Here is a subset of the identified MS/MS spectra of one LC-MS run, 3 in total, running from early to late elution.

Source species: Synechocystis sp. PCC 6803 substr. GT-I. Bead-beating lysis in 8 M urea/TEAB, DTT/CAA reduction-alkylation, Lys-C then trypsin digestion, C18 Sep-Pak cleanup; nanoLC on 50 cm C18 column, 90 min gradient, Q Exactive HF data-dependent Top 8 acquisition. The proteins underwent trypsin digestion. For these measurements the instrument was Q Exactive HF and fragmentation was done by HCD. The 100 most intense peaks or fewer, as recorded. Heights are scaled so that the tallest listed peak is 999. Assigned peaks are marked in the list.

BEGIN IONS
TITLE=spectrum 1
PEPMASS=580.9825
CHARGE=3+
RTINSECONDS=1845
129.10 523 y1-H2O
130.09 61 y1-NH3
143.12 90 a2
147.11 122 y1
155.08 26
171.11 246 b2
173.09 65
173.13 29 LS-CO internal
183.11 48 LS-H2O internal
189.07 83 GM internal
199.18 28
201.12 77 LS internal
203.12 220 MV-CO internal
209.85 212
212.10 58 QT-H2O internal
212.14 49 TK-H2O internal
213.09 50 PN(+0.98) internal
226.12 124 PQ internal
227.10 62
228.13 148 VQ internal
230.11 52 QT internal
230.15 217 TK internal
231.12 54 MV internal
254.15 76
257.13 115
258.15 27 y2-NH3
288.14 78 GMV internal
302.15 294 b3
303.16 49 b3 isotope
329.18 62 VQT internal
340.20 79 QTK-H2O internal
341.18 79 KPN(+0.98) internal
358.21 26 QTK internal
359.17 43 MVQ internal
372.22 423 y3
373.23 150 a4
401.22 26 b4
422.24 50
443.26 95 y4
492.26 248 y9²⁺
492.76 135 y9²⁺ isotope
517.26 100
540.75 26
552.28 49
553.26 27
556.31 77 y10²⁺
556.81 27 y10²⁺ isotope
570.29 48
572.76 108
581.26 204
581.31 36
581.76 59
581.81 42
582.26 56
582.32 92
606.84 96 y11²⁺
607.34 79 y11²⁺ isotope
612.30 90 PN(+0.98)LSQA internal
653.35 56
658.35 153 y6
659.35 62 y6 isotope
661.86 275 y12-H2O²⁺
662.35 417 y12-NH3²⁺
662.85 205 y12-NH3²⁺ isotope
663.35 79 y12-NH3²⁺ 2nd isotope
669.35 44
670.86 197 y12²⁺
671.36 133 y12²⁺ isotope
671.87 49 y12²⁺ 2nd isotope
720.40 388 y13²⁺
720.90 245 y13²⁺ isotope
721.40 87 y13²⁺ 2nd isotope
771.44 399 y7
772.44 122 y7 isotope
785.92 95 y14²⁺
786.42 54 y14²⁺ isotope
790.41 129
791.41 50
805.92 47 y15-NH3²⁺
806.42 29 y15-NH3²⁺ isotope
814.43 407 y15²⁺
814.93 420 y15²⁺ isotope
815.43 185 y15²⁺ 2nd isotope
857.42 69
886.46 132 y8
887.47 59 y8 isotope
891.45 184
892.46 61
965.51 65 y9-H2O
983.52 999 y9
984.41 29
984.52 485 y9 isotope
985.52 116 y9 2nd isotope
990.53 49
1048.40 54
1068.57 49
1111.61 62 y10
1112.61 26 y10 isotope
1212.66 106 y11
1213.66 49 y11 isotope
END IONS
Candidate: LGMVQTKPN(+0.98)LSQAPQK, confident
Mods: deamidation on N9
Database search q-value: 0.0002
Neutral mass: 1739.926 Da

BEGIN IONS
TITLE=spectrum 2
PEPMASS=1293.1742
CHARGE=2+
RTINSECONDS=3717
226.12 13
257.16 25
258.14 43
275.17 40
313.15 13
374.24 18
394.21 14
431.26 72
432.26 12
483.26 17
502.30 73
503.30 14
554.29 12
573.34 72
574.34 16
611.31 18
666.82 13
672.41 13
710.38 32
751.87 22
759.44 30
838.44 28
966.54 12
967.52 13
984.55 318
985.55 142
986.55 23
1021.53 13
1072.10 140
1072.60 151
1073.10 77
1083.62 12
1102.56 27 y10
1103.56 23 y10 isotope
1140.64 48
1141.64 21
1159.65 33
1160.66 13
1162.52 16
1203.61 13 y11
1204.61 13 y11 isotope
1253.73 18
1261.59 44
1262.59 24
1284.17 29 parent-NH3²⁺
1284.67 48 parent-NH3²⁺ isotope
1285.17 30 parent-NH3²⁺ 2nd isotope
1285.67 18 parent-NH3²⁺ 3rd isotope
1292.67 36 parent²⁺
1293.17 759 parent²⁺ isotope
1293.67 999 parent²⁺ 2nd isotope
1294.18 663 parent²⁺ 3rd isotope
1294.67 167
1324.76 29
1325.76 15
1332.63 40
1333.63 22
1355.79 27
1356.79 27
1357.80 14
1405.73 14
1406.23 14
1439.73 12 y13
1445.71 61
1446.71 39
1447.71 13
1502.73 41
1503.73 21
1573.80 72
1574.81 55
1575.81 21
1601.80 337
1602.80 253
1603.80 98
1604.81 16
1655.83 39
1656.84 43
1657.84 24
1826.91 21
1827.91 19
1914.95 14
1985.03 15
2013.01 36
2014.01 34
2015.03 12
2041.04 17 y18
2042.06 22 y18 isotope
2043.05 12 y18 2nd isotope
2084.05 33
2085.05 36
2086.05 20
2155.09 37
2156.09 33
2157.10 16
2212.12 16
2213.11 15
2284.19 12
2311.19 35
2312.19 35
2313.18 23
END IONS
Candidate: TEVTLPYDIIHVTPPMSAPDFIK with an M+1 precursor, probable
Mods: none
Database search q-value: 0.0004
Neutral mass: 2584.334 Da (M+1 peak)

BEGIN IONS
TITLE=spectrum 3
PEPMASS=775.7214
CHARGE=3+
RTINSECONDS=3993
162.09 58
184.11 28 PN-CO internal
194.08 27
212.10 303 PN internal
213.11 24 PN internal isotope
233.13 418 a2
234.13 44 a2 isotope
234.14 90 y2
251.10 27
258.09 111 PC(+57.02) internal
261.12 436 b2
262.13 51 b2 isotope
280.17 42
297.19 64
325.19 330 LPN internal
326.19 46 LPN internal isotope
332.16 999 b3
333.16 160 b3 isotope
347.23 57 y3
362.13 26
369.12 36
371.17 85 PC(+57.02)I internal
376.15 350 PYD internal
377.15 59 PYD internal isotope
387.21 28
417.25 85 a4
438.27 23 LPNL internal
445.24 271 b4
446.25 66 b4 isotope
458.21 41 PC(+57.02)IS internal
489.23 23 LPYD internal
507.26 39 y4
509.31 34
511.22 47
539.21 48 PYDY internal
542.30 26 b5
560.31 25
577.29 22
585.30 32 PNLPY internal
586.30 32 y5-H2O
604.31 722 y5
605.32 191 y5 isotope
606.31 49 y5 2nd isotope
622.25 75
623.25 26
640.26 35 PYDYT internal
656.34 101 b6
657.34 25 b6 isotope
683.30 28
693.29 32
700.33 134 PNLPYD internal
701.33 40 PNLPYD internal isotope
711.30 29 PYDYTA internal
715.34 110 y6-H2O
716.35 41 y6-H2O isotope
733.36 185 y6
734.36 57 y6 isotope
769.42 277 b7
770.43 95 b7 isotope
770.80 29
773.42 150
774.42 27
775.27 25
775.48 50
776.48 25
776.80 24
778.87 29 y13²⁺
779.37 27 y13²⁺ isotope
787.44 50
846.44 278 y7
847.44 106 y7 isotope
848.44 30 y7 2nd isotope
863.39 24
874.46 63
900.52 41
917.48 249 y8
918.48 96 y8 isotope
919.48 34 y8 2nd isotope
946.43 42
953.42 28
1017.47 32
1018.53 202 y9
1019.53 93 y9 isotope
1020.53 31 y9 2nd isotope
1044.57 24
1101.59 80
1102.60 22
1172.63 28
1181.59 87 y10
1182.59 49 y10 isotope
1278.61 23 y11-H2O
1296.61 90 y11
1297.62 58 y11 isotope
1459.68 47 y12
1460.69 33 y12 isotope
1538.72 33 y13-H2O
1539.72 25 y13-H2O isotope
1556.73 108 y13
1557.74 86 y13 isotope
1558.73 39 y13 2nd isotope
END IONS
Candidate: (+26.02)-AYALPNLPYDYTALEPC(+57.02)ISK, probable
Mods: an acetaldehyde adduct on the N-terminus and carbamidomethylation on C17
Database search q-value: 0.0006
Neutral mass: 2324.142 Da